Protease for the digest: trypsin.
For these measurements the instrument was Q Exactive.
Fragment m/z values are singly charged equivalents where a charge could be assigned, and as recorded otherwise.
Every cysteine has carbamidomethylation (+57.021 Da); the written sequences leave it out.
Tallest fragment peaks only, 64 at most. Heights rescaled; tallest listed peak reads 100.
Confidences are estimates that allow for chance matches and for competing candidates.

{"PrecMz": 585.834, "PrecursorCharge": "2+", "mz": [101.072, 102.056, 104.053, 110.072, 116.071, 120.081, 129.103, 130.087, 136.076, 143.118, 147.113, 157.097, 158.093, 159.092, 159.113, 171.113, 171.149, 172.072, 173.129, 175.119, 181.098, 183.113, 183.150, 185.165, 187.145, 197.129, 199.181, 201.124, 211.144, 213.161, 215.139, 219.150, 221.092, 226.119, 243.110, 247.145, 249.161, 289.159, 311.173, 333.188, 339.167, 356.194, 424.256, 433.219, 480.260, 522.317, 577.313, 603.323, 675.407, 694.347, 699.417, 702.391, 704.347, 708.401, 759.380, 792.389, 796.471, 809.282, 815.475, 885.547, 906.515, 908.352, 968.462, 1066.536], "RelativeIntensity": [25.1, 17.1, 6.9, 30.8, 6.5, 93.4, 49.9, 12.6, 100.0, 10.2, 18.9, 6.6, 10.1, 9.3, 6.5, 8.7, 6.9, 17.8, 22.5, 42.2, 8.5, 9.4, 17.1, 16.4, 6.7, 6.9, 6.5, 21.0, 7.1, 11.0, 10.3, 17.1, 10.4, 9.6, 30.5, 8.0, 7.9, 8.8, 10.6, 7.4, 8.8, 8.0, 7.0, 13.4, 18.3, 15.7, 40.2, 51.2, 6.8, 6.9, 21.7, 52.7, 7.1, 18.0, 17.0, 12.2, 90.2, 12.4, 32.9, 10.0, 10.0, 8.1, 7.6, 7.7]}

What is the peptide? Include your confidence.
GNALLVGLGGSGR (confident, 99%)

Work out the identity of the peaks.
158.09 y1-NH3, 172.07 b2, 175.12 y1, 243.11 b3, 339.17 b4-NH3, 356.19 b4, 433.22 y5, 603.32 y7, 702.39 y8, 815.48 y9

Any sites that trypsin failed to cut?
No site was missed.

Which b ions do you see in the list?
b2, b3 and b4.

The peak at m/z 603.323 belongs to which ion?
m/z 603.323 is identified as y7, representing the last 7 residues (GLGGSGR), charge 1+.

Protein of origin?
Dynein heavy chain, putative (Tb08.28L1.260, Q57YY8), residues 2980 to 2992.